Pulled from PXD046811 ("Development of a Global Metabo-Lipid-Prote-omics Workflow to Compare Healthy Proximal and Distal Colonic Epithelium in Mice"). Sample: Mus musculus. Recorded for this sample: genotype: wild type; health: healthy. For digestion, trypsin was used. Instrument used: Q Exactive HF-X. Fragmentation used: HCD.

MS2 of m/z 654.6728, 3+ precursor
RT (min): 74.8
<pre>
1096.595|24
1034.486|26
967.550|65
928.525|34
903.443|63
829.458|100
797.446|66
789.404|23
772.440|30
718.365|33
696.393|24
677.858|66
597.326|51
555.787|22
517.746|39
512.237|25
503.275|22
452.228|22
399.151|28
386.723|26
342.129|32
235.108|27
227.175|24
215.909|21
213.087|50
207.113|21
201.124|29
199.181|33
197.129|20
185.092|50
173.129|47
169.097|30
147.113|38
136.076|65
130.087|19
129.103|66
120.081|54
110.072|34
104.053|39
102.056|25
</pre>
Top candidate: RQFASQANMVGPWIQTK
Chance of being right: 99%
Alternatives: none close
Mods: none
Molecular formula: C87H136N26O24S
Share of listed intensity explained: 46%
Cleavages seen: 8 of 16
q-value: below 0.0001
Protein match: Alpha-actinin-4 (Actn4, P57780)
Protein's organism: Mus musculus
Order not fixed by the main ion series: R1-A4, S5-Q6, P12-T16
Marked peaks: 829.458 is y7, 129.103 is y1-H2O, 677.858 is y12-H2O²⁺, 903.443 is b8, 120.081 is imm. F, 104.053 is imm. M, 517.746 is b9²⁺, 147.113 is y1, 928.525 is y8, 718.365 is b6, 772.440 is y6, 1034.486 is b9, 386.723 is y6²⁺, 789.404 is b7, 503.275 is b4, 452.228 is b8²⁺, 130.087 is y1-NH3
Probably mixed in: DPEGLTVSYSLK, charge 2, m/z 654.83; its peaks: 213.087 is b2, 342.129 is b3, 399.151 is b4, 512.237 is b5, 597.326 is y5, 696.393 is y6, 797.446 is y7, 967.550 is y9, 1096.595 is y10